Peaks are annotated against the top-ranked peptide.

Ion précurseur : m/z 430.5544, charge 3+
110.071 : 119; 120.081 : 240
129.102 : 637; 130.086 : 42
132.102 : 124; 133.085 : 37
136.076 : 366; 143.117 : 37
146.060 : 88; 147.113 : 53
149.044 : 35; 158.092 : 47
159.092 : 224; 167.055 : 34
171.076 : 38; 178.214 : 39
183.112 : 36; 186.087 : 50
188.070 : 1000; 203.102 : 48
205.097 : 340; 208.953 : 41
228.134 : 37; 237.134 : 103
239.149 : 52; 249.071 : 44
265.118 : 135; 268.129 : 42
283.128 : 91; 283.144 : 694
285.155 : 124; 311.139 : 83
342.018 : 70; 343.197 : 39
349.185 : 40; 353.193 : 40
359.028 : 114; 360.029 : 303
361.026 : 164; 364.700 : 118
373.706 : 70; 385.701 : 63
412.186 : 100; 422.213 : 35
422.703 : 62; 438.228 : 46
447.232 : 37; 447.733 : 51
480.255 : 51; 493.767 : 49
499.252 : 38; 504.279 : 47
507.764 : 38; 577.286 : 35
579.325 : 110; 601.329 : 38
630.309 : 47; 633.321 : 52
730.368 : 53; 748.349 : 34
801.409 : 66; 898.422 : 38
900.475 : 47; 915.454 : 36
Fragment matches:
- 205.097: y1 +W
- 601.329: b5
- 730.368: b6 +E
- 507.764: b9^2+ +VNA
- 499.252: b9-NH3^2+
- 159.092: Imm-W
Possible sequences:
* KTKQDEVNAAW (confidence 0.90)
PTMs: none; Molecular formula: C56H88N16O19; Precursor mass error: +0.2 ppm; Matched intensity: 10%; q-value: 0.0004; Protein: Spectrin alpha chain, non-erythrocytic 1 (SPTAN1, Q13813); Residues: 227-237; Protein's organism: Homo sapiens; Precursor neutral mass: 1288.641 Da

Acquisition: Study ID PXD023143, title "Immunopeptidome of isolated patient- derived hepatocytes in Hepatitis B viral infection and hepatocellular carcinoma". Material from Homo sapiens was analysed. Sample details: extract: HLA-I bound peptides (immunoprecipitation). Enzyme field: none; sample not digested. MS2 spectra: HCD, acquired on Orbitrap Fusion Lumos.